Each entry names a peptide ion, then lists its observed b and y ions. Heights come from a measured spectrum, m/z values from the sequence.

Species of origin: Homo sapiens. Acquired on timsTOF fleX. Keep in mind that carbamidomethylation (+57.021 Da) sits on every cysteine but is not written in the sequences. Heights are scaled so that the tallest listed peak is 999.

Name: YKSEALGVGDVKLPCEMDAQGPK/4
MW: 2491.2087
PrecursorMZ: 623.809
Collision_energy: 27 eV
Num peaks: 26
301.187 358 y3
375.195 115 b7^2
500.283 231 y5
566.742 387 y10^2
579.277 214 b5
615.310 260 y6
623.284 999 y11^2
624.335 606 b12^2
687.331 110 y12^2
692.361 416 b6
736.865 387 y13^2
746.350 150 y7
749.383 485 b7
794.379 375 y14^2
822.890 924 y15^2
848.451 173 b8
872.424 537 y16^2
875.393 537 y8
900.935 635 y17^2
992.995 704 y19^2
1020.500 173 b10
1035.423 237 y9
1057.516 381 y20^2
1132.476 462 y10
1245.560 64 y11
1360.747 266 b13

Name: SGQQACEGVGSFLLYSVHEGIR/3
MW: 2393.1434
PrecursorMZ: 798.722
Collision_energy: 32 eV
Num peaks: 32
273.119 482 b3
345.224 203 y3
401.178 884 b4
472.215 999 b5
474.267 260 y4
480.749 295 y8^2
537.291 513 y9^2
611.326 306 y5
632.246 593 b6
667.367 268 y11^2
710.394 195 y6
710.883 306 y12^2
739.394 731 y13^2
761.288 302 b7
788.928 310 y14^2
797.426 367 y7
817.438 310 y15^2
818.310 107 b8
881.960 739 y16^2
917.378 260 b9
960.490 325 y8
961.975 972 y17^2
974.400 138 b10
997.494 796 y18^2
1025.470 268 b19^2
1061.432 218 b11
1061.523 658 y19^2
1073.574 191 y9
1186.658 107 y10
1208.500 241 b12
1321.584 249 b13
1333.726 230 y11

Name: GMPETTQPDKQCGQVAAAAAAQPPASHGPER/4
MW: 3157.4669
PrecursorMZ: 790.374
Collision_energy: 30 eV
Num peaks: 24
458.236 416 y4
474.238 284 y9^2
573.786 999 y11^2
609.305 452 y12^2
617.260 270 b6
644.823 613 y13^2
680.342 737 y14^2
715.860 868 y15^2
745.319 591 b7
751.379 795 y16^2
779.835 598 b14^2
800.913 707 y17^2
829.369 510 b15^2
842.371 539 b8
850.417 255 y8
864.888 539 b16^2
893.453 379 y19^2
900.406 700 b17^2
947.469 613 y9
957.398 182 b9
971.443 445 b19^2
973.469 430 y20^2
1146.565 306 y11
1217.602 591 y12

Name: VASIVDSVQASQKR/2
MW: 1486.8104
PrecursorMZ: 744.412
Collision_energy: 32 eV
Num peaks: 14
258.145 648 b3
371.229 369 b4
470.297 819 b5
518.305 360 y4
585.324 324 b6
589.342 441 y5
717.400 846 y6
816.469 639 y7
899.483 198 b9
903.501 585 y8
970.520 999 b10
1018.528 333 y9
1117.596 459 y10
1317.712 513 y12

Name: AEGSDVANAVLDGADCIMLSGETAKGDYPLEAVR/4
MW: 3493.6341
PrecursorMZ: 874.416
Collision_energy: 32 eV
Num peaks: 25
342.706 512 y6^2
559.236 464 b6
574.309 751 y10^2
587.351 328 y5
609.828 759 y11^2
630.273 639 b7
684.404 639 y6
744.316 328 b8
753.383 424 y14^2
796.899 456 y15^2
815.353 799 b9
847.467 703 y7
853.441 503 y16^2
914.421 440 b10
918.962 999 y17^2
1019.516 168 y9
1027.505 655 b11
1055.519 879 y19^2
1113.032 400 y20^2
1142.532 583 b12
1148.551 503 y21^2
1177.062 536 y22^2
1234.575 376 y23^2
1270.591 416 b14
1454.652 216 b29^2

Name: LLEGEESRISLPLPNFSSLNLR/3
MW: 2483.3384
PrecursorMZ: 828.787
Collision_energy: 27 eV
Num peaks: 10
524.283 861 y9^2
614.333 988 b11^2
629.351 96 y11^2
662.859 999 b12^2
689.394 117 y6
719.401 553 b13^2
767.927 776 b14^2
1047.558 96 y9
1114.574 266 b10
1227.658 330 b11

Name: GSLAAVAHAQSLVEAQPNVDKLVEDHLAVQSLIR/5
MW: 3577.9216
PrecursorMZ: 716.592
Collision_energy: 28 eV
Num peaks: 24
258.145 646 b3
329.182 406 b4
400.219 924 b5
453.743 548 b10^2
488.319 360 y4
497.259 488 b11^2
499.287 593 b6
518.817 631 y9^2
576.330 586 y10^2
616.378 195 y5
640.852 811 y11^2
690.386 436 y12^2
715.446 436 y6
778.421 398 b9
786.483 646 y7
810.975 360 y14^2
868.489 263 y15^2
918.023 158 y16^2
975.044 533 y17^2
993.511 421 b11
1023.571 593 y18^2
1036.626 203 y9
1106.595 368 b12
1187.640 999 y21^2